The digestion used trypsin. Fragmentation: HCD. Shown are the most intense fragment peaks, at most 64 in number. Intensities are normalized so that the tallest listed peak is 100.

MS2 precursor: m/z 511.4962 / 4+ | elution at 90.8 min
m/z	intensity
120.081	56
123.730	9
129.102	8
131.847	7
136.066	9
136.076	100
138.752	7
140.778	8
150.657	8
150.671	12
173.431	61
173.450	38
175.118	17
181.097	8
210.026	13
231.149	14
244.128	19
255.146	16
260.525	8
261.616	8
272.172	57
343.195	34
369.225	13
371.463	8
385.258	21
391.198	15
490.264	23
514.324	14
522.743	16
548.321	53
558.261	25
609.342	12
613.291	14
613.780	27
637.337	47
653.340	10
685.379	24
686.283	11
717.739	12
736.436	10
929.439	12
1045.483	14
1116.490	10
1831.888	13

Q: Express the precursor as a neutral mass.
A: A neutral mass of 2041.956 Da follows from (m/z − 1.00728) × 4.

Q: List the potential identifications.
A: KDVFFYQADDEHYIPR
Certainty: 99%
Other possibilities: none found

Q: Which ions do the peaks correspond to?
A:
| m/z | ion |
|---|---|
| 175.12 | y(1) |
| 272.17 | y(2) |
| 385.26 | y(3) |
| 548.32 | y(4) |
| 685.38 | y(5) |
| 929.44 | y(7) |
| 522.74 | y(8)++ |
| 558.26 | y(9)++ |
| 244.13 | b(2) |
| 343.20 | b(3) |
| 490.26 | b(4) |
| 637.34 | b(5) |
| 255.15 | y(2)-NH3 |
| 613.29 | y(10)-H2O++ |
| 613.78 | y(10)-NH3++ |
| 609.34 | a(5) |
| 120.08 | Imm-F |
| 136.08 | Imm-Y |

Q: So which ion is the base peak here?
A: The peak at m/z 136.076 is Imm-Y: the immonium ion of tyrosine.

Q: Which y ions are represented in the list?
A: y1, y2, y3, y4, y5, y7, y8 and y9.

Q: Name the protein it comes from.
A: Tubulin gamma-1 chain (Tubg1, P83887), residues 48 to 63; number of other genes with the same peptide: 1.